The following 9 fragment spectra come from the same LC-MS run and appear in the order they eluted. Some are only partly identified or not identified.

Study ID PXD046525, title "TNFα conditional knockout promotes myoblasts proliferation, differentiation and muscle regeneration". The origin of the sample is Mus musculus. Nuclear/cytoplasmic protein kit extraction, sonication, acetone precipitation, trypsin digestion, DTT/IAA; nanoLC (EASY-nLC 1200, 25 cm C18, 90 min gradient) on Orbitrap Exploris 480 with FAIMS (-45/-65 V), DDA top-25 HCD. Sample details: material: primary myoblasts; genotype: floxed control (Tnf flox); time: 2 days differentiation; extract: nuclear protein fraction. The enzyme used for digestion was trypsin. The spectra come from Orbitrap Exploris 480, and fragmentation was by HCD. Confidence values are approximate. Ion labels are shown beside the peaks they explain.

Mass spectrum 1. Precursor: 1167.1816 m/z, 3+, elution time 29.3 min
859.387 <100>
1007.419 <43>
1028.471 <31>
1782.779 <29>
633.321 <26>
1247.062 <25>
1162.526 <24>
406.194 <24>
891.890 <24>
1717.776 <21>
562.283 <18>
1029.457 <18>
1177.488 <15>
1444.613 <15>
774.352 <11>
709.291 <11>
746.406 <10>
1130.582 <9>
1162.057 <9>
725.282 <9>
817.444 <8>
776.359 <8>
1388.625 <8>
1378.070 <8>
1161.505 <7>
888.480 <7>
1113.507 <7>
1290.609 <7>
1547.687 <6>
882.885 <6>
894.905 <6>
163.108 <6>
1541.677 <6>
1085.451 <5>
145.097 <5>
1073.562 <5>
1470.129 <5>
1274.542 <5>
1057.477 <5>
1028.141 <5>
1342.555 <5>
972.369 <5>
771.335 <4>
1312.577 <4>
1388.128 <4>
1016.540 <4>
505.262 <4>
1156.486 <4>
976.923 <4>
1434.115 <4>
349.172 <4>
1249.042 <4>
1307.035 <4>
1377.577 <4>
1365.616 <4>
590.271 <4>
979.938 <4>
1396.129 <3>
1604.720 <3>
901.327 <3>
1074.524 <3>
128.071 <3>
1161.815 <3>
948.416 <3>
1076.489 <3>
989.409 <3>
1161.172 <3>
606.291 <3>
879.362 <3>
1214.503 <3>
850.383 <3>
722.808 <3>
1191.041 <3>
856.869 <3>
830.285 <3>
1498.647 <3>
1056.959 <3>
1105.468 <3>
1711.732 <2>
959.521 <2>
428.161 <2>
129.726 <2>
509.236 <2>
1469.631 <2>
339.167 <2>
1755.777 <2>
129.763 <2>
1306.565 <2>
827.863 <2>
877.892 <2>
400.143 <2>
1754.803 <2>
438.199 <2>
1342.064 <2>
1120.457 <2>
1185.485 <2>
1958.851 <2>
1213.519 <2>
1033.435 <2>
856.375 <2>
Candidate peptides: not identified

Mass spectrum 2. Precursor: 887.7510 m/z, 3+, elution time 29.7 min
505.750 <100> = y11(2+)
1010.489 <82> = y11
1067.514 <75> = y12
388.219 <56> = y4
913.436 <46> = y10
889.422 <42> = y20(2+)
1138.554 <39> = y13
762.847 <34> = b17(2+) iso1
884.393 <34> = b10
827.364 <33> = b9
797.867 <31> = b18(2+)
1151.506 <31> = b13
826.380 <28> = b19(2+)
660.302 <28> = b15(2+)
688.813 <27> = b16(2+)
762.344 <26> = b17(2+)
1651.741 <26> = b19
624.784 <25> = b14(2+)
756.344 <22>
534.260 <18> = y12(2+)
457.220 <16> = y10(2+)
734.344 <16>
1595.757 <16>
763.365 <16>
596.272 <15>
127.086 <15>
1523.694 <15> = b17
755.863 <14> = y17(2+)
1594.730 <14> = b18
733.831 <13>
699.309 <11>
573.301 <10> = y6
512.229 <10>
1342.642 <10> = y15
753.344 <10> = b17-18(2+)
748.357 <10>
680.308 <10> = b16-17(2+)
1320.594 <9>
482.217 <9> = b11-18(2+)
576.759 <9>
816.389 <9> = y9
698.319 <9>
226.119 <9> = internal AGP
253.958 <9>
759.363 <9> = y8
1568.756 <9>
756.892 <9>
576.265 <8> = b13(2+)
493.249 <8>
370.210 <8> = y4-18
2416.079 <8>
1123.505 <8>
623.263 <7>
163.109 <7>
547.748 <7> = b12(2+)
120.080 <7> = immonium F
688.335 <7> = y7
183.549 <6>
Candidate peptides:
1. GAP(ox)GDRGEAGPP(ox)GPAGFAGPPGADGQP(ox)GAK, leaning

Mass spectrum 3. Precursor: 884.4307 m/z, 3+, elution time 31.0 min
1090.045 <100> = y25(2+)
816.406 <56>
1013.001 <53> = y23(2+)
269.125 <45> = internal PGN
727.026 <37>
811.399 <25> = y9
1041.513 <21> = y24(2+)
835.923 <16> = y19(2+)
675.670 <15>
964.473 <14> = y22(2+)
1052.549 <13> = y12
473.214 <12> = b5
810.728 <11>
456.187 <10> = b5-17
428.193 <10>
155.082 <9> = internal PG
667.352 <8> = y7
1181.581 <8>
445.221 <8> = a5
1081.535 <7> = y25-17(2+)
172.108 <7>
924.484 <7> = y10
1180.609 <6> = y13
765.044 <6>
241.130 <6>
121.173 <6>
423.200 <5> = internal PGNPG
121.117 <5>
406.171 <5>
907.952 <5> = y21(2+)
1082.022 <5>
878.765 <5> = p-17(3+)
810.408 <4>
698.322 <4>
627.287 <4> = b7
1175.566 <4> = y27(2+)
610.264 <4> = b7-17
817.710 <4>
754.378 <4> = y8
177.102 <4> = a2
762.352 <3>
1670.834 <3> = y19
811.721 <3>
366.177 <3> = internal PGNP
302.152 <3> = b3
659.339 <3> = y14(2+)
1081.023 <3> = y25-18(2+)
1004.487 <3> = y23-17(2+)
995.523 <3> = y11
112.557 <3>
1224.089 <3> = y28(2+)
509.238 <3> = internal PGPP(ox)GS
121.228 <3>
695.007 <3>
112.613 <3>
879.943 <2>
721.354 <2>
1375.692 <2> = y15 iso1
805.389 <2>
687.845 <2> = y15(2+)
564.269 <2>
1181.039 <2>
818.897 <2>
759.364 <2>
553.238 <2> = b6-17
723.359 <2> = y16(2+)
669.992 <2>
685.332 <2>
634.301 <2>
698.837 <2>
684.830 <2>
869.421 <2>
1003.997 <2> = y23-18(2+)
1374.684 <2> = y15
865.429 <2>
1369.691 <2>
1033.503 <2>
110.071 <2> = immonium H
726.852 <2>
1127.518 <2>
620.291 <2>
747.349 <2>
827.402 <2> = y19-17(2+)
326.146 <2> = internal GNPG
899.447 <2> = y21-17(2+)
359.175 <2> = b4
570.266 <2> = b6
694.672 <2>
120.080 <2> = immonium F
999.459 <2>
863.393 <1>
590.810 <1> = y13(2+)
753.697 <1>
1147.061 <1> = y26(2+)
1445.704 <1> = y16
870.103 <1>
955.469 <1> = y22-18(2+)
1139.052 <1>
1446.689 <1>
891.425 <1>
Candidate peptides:
1. GFPGNPGPP(ox)GSPGAAGHQGAIGSP(ox)GPAGPR, leaning

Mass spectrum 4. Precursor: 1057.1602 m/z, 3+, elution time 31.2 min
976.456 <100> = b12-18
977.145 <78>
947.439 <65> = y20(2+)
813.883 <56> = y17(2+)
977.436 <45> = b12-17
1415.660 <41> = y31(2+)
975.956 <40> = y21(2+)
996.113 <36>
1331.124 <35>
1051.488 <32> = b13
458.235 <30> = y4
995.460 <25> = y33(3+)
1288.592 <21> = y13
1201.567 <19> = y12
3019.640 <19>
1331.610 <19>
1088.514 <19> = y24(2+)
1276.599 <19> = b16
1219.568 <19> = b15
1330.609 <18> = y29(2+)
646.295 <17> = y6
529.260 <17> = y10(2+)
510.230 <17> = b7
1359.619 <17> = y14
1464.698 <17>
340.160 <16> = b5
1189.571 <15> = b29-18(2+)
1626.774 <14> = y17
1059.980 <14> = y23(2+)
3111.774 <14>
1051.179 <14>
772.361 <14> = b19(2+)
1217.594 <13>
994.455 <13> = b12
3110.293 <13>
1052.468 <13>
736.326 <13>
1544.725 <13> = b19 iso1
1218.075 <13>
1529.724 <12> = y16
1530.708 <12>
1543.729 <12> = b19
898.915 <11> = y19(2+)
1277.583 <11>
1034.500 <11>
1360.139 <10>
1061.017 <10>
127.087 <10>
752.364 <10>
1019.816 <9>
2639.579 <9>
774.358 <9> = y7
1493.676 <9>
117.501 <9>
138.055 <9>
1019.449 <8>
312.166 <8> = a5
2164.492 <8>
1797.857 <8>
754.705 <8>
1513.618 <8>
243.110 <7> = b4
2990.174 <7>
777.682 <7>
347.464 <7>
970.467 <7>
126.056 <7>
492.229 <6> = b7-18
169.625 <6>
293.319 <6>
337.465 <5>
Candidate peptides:
1. GGAGPP(ox)GP(ox)EGGKGPAGPP(ox)GPP(ox)GASGSP(ox)GLQGMPGER, doubtful

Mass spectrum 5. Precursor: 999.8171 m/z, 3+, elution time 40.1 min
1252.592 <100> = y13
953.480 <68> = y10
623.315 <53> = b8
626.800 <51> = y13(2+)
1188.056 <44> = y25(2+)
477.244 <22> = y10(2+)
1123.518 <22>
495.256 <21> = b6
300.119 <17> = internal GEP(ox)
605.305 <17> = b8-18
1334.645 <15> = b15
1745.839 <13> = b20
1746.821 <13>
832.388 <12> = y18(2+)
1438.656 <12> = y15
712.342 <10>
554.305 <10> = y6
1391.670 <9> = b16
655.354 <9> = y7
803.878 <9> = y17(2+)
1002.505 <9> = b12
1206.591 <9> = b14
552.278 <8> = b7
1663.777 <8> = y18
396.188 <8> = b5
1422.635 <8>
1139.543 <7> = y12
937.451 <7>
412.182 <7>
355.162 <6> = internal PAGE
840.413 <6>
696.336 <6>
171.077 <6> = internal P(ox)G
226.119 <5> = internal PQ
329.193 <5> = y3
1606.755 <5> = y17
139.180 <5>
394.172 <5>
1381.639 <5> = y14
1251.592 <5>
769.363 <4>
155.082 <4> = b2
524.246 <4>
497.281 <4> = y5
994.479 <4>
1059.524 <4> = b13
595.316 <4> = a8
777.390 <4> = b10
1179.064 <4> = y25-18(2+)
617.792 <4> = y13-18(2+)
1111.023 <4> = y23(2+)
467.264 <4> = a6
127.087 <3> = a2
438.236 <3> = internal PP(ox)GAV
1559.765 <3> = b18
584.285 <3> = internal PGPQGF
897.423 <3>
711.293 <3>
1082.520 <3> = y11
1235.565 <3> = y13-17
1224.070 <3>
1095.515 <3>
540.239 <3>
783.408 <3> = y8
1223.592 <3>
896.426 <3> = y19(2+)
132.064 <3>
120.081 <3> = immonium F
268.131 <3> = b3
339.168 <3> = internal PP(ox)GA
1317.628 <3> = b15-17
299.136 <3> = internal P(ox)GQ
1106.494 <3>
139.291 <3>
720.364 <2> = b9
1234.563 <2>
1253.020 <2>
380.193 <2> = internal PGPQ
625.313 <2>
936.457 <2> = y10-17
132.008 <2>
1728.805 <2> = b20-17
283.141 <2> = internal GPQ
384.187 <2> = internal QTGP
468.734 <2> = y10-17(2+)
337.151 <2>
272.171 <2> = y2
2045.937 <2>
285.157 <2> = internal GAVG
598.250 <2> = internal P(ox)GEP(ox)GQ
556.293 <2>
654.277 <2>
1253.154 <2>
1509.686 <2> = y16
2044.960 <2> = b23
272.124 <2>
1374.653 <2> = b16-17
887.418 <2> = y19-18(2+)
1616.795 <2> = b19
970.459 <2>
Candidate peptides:
1. GPP(ox)GAVGAPGPQGFQGPAGEP(ox)GEP(ox)GQTGPAGPR, doubtful

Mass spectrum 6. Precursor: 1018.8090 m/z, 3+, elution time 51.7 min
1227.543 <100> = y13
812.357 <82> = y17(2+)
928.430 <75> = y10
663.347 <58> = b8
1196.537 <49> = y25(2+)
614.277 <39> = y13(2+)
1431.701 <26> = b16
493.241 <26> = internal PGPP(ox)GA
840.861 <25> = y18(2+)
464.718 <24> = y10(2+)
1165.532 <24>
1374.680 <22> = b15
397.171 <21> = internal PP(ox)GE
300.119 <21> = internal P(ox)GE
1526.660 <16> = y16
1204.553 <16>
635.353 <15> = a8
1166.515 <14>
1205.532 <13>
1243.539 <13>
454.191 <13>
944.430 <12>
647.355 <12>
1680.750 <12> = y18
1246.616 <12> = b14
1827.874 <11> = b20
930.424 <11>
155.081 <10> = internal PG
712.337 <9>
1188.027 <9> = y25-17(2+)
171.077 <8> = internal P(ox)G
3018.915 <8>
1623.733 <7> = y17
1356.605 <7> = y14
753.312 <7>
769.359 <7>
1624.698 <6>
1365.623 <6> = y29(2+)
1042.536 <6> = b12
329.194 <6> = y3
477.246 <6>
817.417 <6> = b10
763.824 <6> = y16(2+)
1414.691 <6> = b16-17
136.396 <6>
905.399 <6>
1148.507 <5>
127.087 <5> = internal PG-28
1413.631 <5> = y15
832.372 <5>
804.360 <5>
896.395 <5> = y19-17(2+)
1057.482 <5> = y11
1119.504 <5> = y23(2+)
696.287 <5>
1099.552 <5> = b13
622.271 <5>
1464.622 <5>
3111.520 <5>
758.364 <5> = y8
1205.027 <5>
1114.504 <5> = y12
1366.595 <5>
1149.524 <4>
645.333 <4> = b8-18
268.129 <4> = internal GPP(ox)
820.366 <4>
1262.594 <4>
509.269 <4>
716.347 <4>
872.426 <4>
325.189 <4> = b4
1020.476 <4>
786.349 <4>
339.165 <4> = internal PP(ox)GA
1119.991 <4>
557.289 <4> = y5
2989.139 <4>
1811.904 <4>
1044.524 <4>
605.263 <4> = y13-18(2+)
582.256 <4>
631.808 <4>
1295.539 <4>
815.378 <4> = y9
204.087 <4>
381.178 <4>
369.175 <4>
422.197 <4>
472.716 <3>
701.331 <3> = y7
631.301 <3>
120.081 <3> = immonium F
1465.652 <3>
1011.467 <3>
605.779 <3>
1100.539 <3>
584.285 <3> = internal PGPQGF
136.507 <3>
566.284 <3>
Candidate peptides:
1. GLPGPP(ox)GAPGPQGFQGPP(ox)GEP(ox)GEP(ox)GGSGPMGPR, leaning

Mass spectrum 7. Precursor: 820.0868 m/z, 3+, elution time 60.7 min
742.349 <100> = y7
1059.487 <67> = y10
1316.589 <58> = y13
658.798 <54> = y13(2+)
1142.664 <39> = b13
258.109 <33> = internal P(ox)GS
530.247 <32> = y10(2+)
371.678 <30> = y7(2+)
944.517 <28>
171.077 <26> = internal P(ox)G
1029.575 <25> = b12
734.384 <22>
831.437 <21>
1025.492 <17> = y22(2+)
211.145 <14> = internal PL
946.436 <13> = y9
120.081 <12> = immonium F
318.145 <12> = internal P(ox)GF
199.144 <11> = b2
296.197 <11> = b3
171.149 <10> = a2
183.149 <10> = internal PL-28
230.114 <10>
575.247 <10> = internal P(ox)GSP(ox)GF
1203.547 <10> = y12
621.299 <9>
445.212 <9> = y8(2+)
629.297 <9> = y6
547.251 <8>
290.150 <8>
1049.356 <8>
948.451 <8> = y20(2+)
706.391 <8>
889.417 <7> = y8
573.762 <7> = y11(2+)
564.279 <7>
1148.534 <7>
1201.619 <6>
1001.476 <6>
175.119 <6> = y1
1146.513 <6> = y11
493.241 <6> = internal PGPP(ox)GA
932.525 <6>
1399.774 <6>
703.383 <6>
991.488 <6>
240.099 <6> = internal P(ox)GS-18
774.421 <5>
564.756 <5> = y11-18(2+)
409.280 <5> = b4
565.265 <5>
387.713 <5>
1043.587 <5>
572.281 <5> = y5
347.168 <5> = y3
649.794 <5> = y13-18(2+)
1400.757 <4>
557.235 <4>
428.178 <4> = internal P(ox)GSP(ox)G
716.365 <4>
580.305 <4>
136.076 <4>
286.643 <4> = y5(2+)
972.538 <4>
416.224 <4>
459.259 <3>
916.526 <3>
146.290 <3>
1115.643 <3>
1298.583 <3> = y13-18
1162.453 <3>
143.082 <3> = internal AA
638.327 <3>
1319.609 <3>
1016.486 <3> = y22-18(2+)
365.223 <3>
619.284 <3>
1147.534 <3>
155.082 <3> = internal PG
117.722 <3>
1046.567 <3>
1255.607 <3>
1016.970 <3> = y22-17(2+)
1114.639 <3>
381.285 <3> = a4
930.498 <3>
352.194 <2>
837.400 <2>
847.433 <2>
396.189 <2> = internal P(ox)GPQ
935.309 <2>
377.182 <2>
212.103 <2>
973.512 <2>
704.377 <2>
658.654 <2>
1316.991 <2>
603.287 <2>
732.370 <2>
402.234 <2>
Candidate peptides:
1. VVPLPGPP(ox)GAAGLP(ox)GSP(ox)GFP(ox)GPQGDR, tentative
2. VVPLP(ox)GPPGAAGLP(ox)GSP(ox)GFP(ox)GPQGDR, doubtful
The site of the modification is ambiguous.

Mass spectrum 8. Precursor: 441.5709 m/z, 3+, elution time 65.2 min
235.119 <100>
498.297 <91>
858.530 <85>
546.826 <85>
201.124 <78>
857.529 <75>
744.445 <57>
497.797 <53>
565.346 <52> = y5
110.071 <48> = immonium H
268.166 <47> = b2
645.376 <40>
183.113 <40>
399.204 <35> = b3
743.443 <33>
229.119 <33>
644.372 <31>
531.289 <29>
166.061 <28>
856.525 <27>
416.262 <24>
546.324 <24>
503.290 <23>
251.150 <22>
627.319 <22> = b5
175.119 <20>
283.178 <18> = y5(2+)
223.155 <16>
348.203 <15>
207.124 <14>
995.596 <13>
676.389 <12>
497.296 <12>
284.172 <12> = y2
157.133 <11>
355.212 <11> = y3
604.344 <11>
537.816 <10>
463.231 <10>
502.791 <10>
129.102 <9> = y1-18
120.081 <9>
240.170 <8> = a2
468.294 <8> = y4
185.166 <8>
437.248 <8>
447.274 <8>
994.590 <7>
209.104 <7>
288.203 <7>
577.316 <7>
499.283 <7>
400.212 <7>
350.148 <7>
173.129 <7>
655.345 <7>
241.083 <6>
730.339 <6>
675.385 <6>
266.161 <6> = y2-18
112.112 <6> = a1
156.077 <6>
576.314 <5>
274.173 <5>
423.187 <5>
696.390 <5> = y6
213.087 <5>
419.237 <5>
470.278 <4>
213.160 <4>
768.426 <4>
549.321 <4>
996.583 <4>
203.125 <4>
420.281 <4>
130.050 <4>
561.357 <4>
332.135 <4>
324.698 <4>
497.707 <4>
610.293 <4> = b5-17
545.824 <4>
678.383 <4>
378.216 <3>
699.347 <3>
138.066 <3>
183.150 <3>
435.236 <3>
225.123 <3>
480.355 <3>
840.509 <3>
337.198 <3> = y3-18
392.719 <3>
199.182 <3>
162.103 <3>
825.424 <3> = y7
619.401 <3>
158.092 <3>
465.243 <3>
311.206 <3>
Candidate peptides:
1. (+26)-LQMVEMPLAHK, fairly confident
Source protein: Serpin H1 (Serpinh1, P19324) | Location: 252-262 | Organism: Mus musculus | Order not shown by the fragments: L1-Q2, H10-K11

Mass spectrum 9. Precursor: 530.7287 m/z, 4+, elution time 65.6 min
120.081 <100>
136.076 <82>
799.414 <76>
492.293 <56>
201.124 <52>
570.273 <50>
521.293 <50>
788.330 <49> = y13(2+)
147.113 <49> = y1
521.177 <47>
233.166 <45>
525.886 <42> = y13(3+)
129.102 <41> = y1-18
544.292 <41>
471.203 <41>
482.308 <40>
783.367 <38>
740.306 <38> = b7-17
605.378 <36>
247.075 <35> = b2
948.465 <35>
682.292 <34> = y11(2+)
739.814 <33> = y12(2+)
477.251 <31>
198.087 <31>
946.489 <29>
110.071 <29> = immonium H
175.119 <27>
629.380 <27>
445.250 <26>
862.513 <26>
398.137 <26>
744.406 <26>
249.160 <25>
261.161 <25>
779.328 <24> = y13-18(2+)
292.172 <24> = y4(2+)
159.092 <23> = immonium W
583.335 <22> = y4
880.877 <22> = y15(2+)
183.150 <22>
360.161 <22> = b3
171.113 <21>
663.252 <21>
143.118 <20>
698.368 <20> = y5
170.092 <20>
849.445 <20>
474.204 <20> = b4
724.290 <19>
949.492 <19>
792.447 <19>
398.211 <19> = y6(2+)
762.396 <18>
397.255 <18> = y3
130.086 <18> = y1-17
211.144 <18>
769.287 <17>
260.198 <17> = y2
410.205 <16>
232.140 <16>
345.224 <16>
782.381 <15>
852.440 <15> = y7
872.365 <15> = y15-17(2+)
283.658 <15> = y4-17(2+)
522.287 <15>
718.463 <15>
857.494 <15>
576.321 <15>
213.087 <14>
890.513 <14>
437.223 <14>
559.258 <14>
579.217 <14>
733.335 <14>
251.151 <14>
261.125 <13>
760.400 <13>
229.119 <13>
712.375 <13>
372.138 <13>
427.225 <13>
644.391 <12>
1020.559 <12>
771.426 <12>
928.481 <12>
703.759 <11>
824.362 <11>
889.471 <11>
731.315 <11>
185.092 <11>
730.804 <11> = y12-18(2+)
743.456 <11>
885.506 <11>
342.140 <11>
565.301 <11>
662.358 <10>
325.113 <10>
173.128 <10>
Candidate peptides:
1. MDINAPDMDVQGPDWHLK with a calcium ion in place of two protons (+37.947 Da) (unlocalised), fairly confident
Source protein: AHNAK nucleoprotein (Ahnak, E9Q616) | Organism: Mus musculus